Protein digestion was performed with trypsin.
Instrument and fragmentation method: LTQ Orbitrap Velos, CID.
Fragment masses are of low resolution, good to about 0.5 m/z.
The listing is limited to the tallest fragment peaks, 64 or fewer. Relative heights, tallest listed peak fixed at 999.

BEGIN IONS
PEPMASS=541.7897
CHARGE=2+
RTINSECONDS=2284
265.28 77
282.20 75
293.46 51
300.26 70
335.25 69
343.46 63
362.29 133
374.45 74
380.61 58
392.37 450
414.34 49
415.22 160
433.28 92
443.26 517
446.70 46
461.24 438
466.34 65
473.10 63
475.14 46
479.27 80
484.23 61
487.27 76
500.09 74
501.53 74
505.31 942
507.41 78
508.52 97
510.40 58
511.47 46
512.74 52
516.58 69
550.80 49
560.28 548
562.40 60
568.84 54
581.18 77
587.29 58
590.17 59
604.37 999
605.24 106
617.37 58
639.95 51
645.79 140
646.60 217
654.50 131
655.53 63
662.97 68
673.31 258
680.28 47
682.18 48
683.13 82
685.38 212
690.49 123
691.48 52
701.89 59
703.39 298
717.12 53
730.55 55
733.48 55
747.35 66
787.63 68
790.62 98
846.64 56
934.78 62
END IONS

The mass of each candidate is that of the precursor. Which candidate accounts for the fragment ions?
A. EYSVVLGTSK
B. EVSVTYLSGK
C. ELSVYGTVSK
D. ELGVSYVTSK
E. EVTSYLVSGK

A = EYSVVLGTSK.

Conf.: 99%
Interpreted peaks: 265.28 = a2+; 335.25 = y3+; 362.29 = b3-H2O+; 392.37 = y4+; 461.24 = b4-H2O+; 479.27 = b4+; 487.27 = y5-H2O+; 505.31 = y5+; 560.28 = b5-H2O+; 604.37 = y6+; 605.24 = y6+ isotope; 673.31 = b6-H2O+; 685.38 = y7-H2O+; 703.39 = y7+; 730.55 = b7-H2O+; 790.62 = y8+